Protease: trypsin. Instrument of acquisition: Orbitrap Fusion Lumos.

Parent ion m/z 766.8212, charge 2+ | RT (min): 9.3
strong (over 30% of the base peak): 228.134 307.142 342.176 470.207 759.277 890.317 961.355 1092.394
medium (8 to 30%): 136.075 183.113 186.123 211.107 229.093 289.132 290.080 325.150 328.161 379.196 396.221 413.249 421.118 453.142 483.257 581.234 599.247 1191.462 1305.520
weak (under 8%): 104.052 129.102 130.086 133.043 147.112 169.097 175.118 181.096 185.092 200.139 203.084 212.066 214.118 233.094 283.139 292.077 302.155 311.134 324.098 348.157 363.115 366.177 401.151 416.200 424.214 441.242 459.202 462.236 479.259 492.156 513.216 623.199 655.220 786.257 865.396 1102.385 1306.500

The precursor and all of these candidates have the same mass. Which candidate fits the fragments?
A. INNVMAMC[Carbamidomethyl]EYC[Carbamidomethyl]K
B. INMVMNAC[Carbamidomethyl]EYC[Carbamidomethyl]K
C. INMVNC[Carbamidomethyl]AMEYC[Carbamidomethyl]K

Answer: A
Matched b and y ions stand at 12 for A, 7 for B and 7 for C.

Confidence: 99%
Assigned peaks: [(1092.39, "y8"), (961.36, "y7"), (228.13, "b2"), (342.18, "b3"), (890.32, "y6"), (307.14, "y2"), (759.28, "y5"), (470.21, "y3"), (229.09, "int NN"), (186.12, "int NV-CO"), (328.16, "int NNV"), (1191.46, "y9"), (599.25, "y4"), (211.11, "b2-NH3"), (413.25, "a4"), (325.15, "b3-NH3"), (453.14, "int C[Carbamidomethyl]EY"), (421.12, "int MC[Carbamidomethyl]E"), (290.08, "int C[Carbamidomethyl]E"), (581.23, "y4-H2O"), (136.08, "immonium Y"), (289.13, "y2-H2O"), (324.10, "int YC[Carbamidomethyl]"), (214.12, "int NV"), (147.11, "y1"), (492.16, "int AMC[Carbamidomethyl]E"), (441.24, "b4"), (133.04, "immonium C(cam)"), (129.10, "y1-H2O"), (363.12, "int AMC[Carbamidomethyl]"), (200.14, "a2"), (292.08, "int MC[Carbamidomethyl]"), (130.09, "y1-NH3"), (302.16, "int VMA"), (203.08, "int MA"), (459.20, "int NNVM"), (104.05, "immonium M"), (424.21, "b4-NH3")]